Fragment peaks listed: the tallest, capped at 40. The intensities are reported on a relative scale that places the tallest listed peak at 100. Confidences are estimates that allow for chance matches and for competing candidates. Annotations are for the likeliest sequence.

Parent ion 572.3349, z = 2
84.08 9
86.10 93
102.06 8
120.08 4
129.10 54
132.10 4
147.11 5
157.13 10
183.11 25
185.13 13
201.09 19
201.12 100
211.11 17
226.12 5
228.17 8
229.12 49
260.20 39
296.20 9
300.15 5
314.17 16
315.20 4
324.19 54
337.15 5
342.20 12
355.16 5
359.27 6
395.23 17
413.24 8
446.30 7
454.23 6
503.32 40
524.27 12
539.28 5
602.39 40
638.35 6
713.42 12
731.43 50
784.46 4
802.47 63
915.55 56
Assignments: 132.10 y1 +L, 260.20 y2 +K, 359.27 y3 +V, 446.30 y4 +S, 503.32 y5 +G, 602.39 y6 +V, 731.43 y7 +E, 802.47 y8 +A, 915.55 y9 +L, 229.12 b2 +EV, 342.20 b3 +L, 413.24 b4 +A, 713.42 y7-H2O, 784.46 y8-H2O, 211.11 b2-H2O, 324.19 b3-H2O, 395.23 b4-H2O, 524.27 b5-H2O, 102.06 a1, 201.12 a2, 157.13 internal LA-CO, 185.13 internal LA, 228.17 internal VK, 300.15 internal AEV, 314.17 internal LAE, 315.20 internal SVK, 84.08 K-NH3 immonium, 86.10 L/I immonium
Candidate peptides:
- EVLAEVGSVKL (prob. 0.99)
Mods: none
Intensity explained: 84%
Protein: Small ribosomal subunit protein uS7 domain-containing protein (SMACR_08178, A0A8S8ZMV6)
Position in protein: 20-30
Order not fixed by the main ion series: E1-V2

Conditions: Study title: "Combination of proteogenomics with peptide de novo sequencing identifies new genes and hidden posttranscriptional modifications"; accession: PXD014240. Sample species: Sordaria macrospora. Conditions of this sample: strain: R19027 (wild type); genotype: wild type; genome: PRJNA391581; material: mycelium; time: 7 days; medium: BMM liquid medium; method: trypsin digestion, pH 8. Cleavage enzyme: trypsin.